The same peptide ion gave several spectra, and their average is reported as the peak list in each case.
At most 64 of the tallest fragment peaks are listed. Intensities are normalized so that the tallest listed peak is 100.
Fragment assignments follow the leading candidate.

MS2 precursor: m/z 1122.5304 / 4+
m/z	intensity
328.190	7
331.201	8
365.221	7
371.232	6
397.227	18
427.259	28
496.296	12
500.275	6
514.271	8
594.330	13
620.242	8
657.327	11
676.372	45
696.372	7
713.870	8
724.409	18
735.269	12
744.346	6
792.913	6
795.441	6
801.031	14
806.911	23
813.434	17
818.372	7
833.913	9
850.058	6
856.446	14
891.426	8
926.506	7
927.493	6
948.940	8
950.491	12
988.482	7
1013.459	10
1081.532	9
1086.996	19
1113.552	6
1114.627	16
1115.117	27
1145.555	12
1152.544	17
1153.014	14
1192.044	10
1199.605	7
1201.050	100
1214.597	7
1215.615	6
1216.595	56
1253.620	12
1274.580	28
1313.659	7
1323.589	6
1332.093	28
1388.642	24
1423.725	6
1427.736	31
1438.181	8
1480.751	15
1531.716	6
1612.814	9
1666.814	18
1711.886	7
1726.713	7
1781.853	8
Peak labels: 331.20 y3, 676.37 y6, 813.43 y7, 950.49 y8, 1081.53 y9, 1253.62 y11, 1423.73 y13, 1480.75 y14, 1666.81 y16, 833.91 y16++, 1781.85 y17, 891.43 y17++, 948.94 y18++, 1013.46 y19++, 1087.00 y20++, 1201.05 y22++, 801.03 y22+++, 1274.58 y23++, 850.06 y23+++, 1332.09 y24++, 1388.64 y25++, 1438.18 y26++, 500.28 b5, 744.35 b7, 1145.56 b10, 1216.60 b11, 1313.66 b12, 657.33 b12++, 713.87 b13++, 1612.81 b14, 806.91 b14++, 1711.89 b15, 856.45 b15++, 1192.04 y22-H2O++, 1323.59 y24-NH3++, 328.19 int VID, 397.23 int PLW, 496.30 int PLWV, 514.27 int WVID, 620.24 int PMFED, 724.41 int PLWVID, 735.27 int PMFEDD
Top hit: DLGLTDESKWAPLWVIDFPMFEDDGEGGLTAMHHPFTSPK (confidence 0.99)
PTMs: none; Backbone bonds with an ion: 24 of 39; From protein: Aspartate--tRNA ligase (aspS, P21889); Protein positions: 416-455; Taxon: Escherichia coli; Order not fixed by the main ion series: D1-T5, D6-E7, S8-W10, P19-M20, G25-E26, G28-L29, T30-A31, P35-T37, S38-K40

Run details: The sample originates from Escherichia coli. Fragmented using HCD.